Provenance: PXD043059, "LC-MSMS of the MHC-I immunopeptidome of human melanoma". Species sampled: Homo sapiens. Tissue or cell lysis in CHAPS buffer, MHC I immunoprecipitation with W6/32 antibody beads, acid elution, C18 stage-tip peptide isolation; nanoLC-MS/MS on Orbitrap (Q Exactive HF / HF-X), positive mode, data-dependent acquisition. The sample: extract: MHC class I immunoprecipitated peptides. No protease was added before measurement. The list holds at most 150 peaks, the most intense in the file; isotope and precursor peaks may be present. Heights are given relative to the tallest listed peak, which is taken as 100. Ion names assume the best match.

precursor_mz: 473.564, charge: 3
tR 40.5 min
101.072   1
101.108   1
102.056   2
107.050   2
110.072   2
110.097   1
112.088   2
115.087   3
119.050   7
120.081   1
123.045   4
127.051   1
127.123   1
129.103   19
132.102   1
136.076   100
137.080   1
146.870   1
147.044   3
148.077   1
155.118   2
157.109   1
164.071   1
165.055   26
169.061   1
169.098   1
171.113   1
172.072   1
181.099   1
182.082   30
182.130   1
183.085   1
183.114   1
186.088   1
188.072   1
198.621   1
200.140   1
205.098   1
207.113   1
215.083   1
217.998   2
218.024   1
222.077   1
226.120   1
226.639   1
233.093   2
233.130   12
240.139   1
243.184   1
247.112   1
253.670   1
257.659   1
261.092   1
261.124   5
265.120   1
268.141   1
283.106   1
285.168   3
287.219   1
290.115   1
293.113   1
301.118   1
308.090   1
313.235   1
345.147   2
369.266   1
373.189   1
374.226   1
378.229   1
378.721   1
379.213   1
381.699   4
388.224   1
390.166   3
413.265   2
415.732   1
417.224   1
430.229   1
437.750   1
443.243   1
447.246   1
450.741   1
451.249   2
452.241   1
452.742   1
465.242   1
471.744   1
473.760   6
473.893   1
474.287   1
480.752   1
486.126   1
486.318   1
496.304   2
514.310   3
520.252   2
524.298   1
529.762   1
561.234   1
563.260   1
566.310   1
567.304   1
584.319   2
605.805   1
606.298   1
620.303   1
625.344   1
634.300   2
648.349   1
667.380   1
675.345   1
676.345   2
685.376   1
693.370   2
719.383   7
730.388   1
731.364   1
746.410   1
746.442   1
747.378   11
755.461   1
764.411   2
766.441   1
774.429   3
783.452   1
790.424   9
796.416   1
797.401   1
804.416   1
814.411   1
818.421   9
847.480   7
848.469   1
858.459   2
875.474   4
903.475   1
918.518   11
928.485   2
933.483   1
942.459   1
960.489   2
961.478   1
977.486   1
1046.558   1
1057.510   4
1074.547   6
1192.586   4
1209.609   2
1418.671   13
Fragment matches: 182.082 [y1 +Y] | 345.147 [y2 +Y] | 285.168 [b2 +RQ] | 413.265 [b3 +K] | 514.310 [b4 +T] | 257.659 [b4²⁺] | 774.429 [b6 +PY] | 903.475 [b7 +E] | 452.241 [b7²⁺] | 960.489 [b8 +G] | 480.752 [b8²⁺] | 1074.547 [b9 +N] | 164.071 [y1-H2O] | 268.141 [b2-NH3] | 198.621 [b3-NH3²⁺] | 496.304 [b4-H2O] | 443.243 [b7-H2O²⁺] | 471.744 [b8-H2O²⁺] | 1057.510 [b9-NH3] | 486.318 [a4] | 875.474 [a7] | 1418.671 [parent] | 172.072 [internal GN] | 233.130 [internal PY-CO] | 261.124 [internal PY] | 265.120 [internal YE-CO] | 283.106 [internal EGN-H2O] | 293.113 [internal YE] | 301.118 [internal EGN] | 390.166 [internal PYE] | 561.234 [internal PYEGN] | 101.072 [imm Q] | 101.108 [imm K] | 102.056 [imm E] | 112.088 [imm R-NH3] | 136.076 [imm Y] | 137.080 [imm Y isotope] | 183.085 [y1 isotope]
Sequence: RQKTPYEGNYY (almost certain, 99%)
Modified residues: none
Cleavages seen: 8 of 10
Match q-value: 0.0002
From protein: Zinc finger protein 484 (ZNF484, Q5JVG2)
Position in protein: 318-328
Organism: Homo sapiens
Order taken from the database: R1-Q2, P5-Y6